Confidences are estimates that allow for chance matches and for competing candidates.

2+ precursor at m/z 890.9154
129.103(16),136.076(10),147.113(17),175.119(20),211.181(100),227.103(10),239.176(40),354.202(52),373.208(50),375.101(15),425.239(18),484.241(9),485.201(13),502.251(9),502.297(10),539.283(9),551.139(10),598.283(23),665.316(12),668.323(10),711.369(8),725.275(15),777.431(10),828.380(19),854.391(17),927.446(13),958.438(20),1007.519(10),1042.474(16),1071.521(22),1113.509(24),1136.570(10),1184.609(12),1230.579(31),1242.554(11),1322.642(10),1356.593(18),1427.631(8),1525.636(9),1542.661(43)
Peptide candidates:
  (+26)-LVDANEADVYYEPEK (likely)
Peaks accounted for:
129.103(16) = y1-H2O,136.076(10) = Imm-Y,147.113(17) = y1,175.119(20) = unknown,211.181(100) = a2,227.103(10) = EP internal,239.176(40) = b2,354.202(52) = b3,373.208(50) = y3,375.101(15) = unknown,425.239(18) = b4,484.241(9) = y4-H2O,485.201(13) = unknown,502.251(9) = y4,502.297(10) = unknown,539.283(9) = b5,551.139(10) = unknown,598.283(23) = unknown,665.316(12) = y5,668.323(10) = b6,711.369(8) = unknown,725.275(15) = unknown,777.431(10) = unknown,828.380(19) = y6,854.391(17) = b8,927.446(13) = y7,958.438(20) = unknown,1007.519(10) = unknown,1042.474(16) = y8,1071.521(22) = unknown,1113.509(24) = y9,1136.570(10) = unknown,1184.609(12) = unknown,1230.579(31) = unknown,1242.554(11) = y10,1322.642(10) = unknown,1356.593(18) = y11,1427.631(8) = y12,1525.636(9) = y13-NH3,1542.661(43) = y13

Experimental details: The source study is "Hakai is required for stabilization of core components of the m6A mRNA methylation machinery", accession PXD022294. The biological source of the sample is Drosophila melanogaster. The sample: strain: S2R+; material: cells; genotype: control knockdown (lacZ dsRNA). Protein cleavage by trypsin. Note that the data were acquired on Q Exactive Plus with HCD fragmentation.